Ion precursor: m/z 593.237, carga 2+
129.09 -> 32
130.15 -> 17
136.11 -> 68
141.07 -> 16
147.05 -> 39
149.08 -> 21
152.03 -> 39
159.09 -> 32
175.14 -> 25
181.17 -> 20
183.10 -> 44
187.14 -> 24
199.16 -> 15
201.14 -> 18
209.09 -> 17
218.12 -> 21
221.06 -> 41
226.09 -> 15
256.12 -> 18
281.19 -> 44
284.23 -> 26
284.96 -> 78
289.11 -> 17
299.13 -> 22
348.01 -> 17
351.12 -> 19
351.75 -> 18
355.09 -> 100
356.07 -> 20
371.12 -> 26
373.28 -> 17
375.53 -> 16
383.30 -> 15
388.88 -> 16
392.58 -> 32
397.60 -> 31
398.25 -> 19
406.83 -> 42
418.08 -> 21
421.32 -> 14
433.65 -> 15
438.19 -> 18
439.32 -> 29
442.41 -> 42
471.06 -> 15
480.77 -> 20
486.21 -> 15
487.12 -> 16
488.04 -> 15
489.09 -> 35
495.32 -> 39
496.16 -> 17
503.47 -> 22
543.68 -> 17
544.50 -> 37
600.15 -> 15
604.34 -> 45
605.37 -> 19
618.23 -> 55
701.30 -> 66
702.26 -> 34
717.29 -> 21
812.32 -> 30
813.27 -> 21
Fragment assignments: 147.05 y1 | 218.12 y2 | 289.11 y3 | 418.08 y4 | 489.09 y5 | 618.23 y6 | 717.29 y7 | 187.14 b2 | 129.09 y1-H2O | 256.12 b3-H3PO4 | 371.12 b4-H3PO4 | 159.09 a2 | 544.50 p-H3PO4(2+)
Putative peptide: DAS[Phospho]DVEAEAAK, confident
Mods: phosphorylation on S3 | Intensity explained: 21% | Backbone bonds with an ion: 8 of 10 | Protein match: Ankyrin repeat domain-containing protein 11 (Ankrd11, E9Q4F7) | Location: 2137-2147 | Order not shown by the fragments: D1-A2, S3-D4

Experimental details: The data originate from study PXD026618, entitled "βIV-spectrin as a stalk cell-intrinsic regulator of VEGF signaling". Organism: Mus musculus. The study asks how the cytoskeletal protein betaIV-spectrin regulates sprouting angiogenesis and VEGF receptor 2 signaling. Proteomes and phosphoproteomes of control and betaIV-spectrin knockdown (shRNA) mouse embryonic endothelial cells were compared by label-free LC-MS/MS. The sample: material: endothelial cells; extract: phosphopeptide enrichment, TiO2. Analysis was carried out on Orbitrap Fusion Lumos. The fragment scans are low resolution (about ±0.5 m/z).